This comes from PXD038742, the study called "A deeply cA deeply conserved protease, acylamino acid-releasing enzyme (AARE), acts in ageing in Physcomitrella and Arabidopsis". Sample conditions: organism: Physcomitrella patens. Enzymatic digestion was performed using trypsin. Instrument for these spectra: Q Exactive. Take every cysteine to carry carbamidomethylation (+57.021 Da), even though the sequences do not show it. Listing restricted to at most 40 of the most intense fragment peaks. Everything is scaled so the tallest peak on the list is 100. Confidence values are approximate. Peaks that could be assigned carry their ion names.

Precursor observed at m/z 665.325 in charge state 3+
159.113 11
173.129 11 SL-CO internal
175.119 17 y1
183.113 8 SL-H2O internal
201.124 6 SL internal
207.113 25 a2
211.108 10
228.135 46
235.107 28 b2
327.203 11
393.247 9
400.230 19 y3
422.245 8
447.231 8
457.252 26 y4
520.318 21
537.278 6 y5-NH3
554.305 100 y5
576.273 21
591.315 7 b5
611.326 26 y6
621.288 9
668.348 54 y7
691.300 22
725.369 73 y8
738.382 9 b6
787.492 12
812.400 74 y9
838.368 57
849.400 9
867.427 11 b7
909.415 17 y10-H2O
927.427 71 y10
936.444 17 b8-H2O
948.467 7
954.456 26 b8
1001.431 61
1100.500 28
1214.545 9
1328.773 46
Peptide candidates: {"YAVKEFESLDSGGGPGPQR": "99%"}
Calculated monoisotopic mass: 1992.9541 Da
Cleavages seen: 14 of 18
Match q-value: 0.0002
Source protein: RNA-binding protein 8A (LOC112284639, A0A2K1KA33)
Likely interfering peptide: INVYFDEASGGR/2 at m/z 664.32, with b2 228.135, b3 327.203, y5 447.231, y6 576.273, y7 691.300, y8 838.368, y9 1001.431, y10 1100.500, y11 1214.545